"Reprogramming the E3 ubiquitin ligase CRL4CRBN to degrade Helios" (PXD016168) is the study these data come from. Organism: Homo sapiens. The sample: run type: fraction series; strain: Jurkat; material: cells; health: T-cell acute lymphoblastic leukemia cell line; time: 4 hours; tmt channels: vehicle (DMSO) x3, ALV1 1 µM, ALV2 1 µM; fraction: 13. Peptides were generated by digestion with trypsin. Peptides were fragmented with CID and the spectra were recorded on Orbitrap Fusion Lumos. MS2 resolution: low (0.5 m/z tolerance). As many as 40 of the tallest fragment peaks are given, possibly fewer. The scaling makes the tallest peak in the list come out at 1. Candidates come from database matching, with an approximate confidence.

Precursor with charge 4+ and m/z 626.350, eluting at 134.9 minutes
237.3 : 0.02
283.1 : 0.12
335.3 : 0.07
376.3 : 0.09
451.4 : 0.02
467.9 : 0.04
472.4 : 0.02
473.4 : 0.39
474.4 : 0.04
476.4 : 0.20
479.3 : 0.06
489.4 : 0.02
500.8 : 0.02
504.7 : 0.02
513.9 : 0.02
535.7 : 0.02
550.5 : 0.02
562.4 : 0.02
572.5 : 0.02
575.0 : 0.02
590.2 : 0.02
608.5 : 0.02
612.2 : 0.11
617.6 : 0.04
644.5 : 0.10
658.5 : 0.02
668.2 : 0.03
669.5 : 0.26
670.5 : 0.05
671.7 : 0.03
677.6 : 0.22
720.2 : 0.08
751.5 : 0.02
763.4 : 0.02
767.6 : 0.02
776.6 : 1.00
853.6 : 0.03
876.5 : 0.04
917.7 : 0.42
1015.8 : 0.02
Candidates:
#1 (+229.16)-NLESHLMSPAEIPGQPVPK(+229.16) 90%
Chemical formula: C106[13C]8H186N26[15N]2O32S
Monoisotopic mass: 2501.3718 Da
Matched intensity: 71%
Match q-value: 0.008
Source protein: Eukaryotic translation initiation factor 4E transporter (EIF4ENIF1, Q9NRA8)
Location: 506-524
Protein's organism: Homo sapiens
Observed mass: 2501.371 Da
Order not fixed by the main ion series: N1-E11, P13-G14, P16-V17
What each peak is: 376.3 = y1, 473.4 = y2, 237.3 = y2++, 669.5 = y4, 335.3 = y4++, 476.4 = y7++, 720.2 = b11++, 776.6 = b12++, 853.6 = b14++, 917.7 = b15++, 1015.8 = b17++, 474.4 = y2 isotope, 670.5 = y4 isotope